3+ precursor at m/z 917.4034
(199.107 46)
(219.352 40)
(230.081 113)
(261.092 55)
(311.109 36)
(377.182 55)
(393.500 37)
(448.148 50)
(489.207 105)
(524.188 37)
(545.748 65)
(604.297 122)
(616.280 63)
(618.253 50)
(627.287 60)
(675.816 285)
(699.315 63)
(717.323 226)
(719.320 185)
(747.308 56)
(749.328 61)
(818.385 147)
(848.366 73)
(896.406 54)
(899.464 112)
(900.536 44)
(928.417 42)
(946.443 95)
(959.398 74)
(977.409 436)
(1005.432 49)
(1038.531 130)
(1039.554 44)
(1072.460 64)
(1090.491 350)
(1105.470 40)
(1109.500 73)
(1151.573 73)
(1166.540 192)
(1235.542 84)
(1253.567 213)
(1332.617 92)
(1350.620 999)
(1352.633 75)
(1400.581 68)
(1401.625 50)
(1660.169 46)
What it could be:
- TPSNM[+15.9949]AVMEIYM[+15.9949]PSGYQVDEEQAK, probability 0.95
Elemental formula: C116H180N28O43S3; Monoisotopic mass: 2749.1921 Da; Precursor mass error: -1.4 ppm; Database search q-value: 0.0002; Organism: Ramazzottius varieornatus; Residues whose order the peaks leave open: T1-P2, S3-A6, E20-K24
Peak assignments:
199.107	b2
261.092	int. ME
604.297	y5
616.280	int. PSNM[+15.9949]AV
618.253	b6
627.287	y11 2+
675.816	y12 2+
699.315	b7-H2O
717.323	b7
719.320	y6
749.328	y13 2+
818.385	y7
848.366	b8
946.443	y8
959.398	b9-H2O
977.409	b9
1090.491	b10
1109.500	y9
1166.540	y10
1235.542	b11-H2O
1253.567	b11
1332.617	y12-H2O
1350.620	y12
1400.581	b12

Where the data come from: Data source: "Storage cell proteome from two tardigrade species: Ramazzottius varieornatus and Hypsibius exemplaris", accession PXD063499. Species in the dataset: Ramazzottius varieornatus and Hypsibius exemplaris. enzyme=trypsin. Instrument and fragmentation method: Orbitrap Exploris 480, HCD.